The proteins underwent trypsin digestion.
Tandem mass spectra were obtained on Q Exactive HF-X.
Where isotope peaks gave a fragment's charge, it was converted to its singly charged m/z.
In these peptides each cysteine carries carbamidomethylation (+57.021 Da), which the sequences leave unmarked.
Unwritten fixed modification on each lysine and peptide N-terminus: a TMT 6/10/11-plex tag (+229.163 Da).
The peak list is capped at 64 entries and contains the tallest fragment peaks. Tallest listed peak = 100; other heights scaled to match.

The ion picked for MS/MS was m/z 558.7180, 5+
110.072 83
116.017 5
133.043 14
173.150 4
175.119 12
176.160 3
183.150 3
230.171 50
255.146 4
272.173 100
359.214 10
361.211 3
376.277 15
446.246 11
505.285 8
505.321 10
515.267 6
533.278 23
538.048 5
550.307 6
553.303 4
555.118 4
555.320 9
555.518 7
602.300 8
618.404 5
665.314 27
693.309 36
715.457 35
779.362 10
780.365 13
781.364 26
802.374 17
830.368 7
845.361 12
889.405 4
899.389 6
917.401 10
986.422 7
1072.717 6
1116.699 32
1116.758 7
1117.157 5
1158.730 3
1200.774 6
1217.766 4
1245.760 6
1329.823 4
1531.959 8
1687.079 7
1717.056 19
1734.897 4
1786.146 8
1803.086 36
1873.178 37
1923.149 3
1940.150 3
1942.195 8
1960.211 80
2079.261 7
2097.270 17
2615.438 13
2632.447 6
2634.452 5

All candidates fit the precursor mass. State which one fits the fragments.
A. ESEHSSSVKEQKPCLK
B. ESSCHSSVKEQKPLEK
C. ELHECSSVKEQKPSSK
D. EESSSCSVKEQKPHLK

Candidate B. Tally of matched b and y ions: 3 for A, 18 for B, 3 for C and 2 for D.

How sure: 0.99
Annotation: immonium H (110.072), y11 (1960.211), tag ion (230.171), y10 (1873.178), b4 (693.309), y4 (715.457), a4 (665.314), b3 (533.278), a5 (802.374), y12 (2097.270), y1 (376.277), immonium C(cam) (133.043), b2 (446.246), y2 (505.321), b1 (359.214), b6 (917.401), prec-NH3^5 (555.320), y11-H2O (1942.195), a3 (505.285), y9 (1786.146), b5 (830.368), prec-NH3^5 isotope (555.518), y12-H2O (2079.261), y8 (1687.079), b7-H2O (986.422), y6 (1200.774), b3-H2O (515.267), y5 (1072.717), b6-H2O (899.389), y3 (618.404), prec-H2O^5 (555.118), y7 (1329.823), a6 (889.405)